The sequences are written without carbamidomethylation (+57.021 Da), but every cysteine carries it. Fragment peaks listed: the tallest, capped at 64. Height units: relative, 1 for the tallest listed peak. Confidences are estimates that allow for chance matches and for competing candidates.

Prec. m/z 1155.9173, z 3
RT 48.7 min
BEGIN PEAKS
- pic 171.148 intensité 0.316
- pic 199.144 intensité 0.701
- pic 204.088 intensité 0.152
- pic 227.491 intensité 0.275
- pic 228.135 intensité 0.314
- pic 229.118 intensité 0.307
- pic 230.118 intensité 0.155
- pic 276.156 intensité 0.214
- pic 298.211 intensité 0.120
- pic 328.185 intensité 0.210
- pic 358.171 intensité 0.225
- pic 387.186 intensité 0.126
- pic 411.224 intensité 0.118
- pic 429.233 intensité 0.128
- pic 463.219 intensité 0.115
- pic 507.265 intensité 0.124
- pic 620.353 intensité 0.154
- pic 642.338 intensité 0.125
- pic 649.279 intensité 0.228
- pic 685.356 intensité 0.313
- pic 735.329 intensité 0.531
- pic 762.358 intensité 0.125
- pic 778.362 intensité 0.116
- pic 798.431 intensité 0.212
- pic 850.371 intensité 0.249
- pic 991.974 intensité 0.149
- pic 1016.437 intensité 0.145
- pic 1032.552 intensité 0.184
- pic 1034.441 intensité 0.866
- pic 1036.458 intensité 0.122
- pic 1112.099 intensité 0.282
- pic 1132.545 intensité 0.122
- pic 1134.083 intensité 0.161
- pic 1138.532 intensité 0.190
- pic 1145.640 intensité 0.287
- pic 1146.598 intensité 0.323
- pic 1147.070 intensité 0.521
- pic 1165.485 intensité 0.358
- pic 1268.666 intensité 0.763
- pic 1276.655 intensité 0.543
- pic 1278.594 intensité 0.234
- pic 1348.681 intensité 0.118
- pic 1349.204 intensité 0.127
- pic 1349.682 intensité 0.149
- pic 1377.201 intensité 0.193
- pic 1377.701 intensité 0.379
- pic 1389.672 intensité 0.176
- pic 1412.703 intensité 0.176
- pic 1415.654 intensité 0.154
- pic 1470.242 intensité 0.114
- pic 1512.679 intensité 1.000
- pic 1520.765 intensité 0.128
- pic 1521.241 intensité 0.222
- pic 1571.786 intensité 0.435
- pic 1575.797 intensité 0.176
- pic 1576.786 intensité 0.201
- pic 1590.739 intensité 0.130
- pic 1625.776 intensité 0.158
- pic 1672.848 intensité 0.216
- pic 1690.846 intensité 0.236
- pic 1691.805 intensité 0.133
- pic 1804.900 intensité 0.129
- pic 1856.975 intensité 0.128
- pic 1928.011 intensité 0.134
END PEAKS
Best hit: VVVQTDAGCPSEPVVAALTPVKDQEILGENDSK (99%)
Calculated mass: 3464.7345 Da | Backbone bonds with an ion: 17 of 32 | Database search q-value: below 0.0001 | Source protein: Crystallin beta-gamma domain containing 1 (CRYBG1, A0A3Q1MCW7) | Species: Bos taurus | Neutral mass: 3464.730 Da
Peaks accounted for: 171.148 = a2+, 199.144 = b2+, 298.211 = b3+, 463.219 = y4+, 642.338 = b6+, 649.279 = y6+, 762.358 = y7+, 1112.099 = y21++, 1132.545 = y10+, 1268.666 = y24++, 1348.681 = y25++, 1377.201 = y26++, 1377.701 = y26++ M+1, 1412.703 = y27++, 1470.242 = y28++, 1520.765 = y29++, 1571.786 = y14+, 1575.797 = y30-H2O++, 1625.776 = y31-NH3++, 1672.848 = y15+, 1856.975 = y17+, 1928.011 = y18+

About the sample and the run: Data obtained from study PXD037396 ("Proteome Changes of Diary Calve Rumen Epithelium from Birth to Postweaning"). The material is from Bos taurus. Recorded for this sample: strain: Holstein; material: rumen epithelium. Protease: trypsin. For these measurements the instrument was Q Exactive HF and fragmentation was done by HCD.